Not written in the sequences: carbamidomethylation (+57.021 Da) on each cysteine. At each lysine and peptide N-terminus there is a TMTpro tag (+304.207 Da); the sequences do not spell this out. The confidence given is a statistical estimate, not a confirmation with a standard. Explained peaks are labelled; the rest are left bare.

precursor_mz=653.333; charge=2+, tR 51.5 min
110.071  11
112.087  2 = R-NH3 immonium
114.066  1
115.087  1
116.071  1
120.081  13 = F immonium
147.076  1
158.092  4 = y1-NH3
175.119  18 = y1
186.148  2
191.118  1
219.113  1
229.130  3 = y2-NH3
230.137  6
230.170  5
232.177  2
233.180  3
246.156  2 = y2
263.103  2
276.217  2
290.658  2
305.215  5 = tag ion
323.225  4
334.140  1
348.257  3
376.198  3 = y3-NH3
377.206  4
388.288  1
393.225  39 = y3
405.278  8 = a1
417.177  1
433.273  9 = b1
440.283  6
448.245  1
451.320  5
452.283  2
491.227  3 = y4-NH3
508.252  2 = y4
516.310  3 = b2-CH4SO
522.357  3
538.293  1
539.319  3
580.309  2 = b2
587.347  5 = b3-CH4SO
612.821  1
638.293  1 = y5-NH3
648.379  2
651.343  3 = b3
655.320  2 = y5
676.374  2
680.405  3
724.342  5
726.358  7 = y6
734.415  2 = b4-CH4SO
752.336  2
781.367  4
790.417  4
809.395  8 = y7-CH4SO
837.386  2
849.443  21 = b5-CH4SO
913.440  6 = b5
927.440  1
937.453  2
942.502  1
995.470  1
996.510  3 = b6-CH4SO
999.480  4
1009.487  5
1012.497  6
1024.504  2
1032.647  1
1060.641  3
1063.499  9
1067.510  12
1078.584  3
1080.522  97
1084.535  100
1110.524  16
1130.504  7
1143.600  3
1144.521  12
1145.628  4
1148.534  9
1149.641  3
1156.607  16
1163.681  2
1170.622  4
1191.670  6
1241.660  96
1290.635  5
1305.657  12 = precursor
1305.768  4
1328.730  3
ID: QM[+15.9949]AFDFAR, probability 0.99
Modifications: oxidation on M2; Chemical formula: C52[13C]7H89N13[15N]2O16S; Calculated mass: 1304.6508 Da; Share of listed intensity explained: 25%; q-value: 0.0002; Source protein: Clathrin coat assembly protein AP180 (Snap91, Q05140); Taxon: Rattus norvegicus; Neutral mass: 1304.651 Da

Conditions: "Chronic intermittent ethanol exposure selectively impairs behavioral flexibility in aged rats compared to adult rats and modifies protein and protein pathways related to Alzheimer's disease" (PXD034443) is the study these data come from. The sample is from Rattus norvegicus. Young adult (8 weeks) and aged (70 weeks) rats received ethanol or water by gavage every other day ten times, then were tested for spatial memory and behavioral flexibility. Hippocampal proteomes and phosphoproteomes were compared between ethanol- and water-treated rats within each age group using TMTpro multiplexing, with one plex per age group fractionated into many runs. The sample: material: hippocampus; time: aged (70 weeks old at start); tmt mix: ethanol gavage and water gavage rats; fraction: 6. The proteins were cleaved with trypsin. Instrument: Q Exactive HF.